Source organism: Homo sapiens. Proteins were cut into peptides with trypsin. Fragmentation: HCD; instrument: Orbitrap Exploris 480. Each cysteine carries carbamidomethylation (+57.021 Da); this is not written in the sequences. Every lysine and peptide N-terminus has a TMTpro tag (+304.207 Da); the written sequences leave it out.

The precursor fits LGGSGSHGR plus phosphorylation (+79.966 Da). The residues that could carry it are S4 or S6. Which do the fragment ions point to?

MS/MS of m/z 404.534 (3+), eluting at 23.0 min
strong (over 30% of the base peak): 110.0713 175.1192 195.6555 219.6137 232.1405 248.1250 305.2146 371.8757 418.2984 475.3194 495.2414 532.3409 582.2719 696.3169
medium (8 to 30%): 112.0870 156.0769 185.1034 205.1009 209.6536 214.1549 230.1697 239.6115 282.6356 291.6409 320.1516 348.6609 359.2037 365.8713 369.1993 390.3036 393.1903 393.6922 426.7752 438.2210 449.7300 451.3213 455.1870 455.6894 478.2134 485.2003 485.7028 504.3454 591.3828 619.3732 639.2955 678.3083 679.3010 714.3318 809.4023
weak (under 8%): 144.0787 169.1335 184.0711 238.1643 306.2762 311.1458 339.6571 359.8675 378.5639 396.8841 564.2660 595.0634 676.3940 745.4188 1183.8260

site: S6 | peptide: LGGSGS(ph)HGR. ion(s): b4 at 619.3732 and b5 at 676.3940 | fits: S6 | does not fit: S4.

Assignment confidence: 99%
Annotated peaks: 110.0713 H immonium | 112.0870 R-NH3 immonium | 175.1192 y1 | 185.1034 y3(2+) | 219.6137 y4-H3PO4(2+) | 232.1405 y2 | 248.1250 y5-H3PO4(2+) | 291.6409 y6-H3PO4(2+) | 305.2146 intact tag | 320.1516 y7-H3PO4(2+) | 348.6609 y8-H3PO4(2+) | 369.1993 y3 | 371.8757 p-H3PO4(3+) | 390.3036 a1 | 418.2984 b1 | 438.2210 y4-H3PO4 | 475.3194 b2 | 495.2414 y5-H3PO4 | 504.3454 a3 | 532.3409 b3 | 582.2719 y6-H3PO4 | 591.3828 a4 | 619.3732 b4 | 639.2955 y7-H3PO4 | 676.3940 b5 | 696.3169 y8-H3PO4 | 745.4188 b6-H3PO4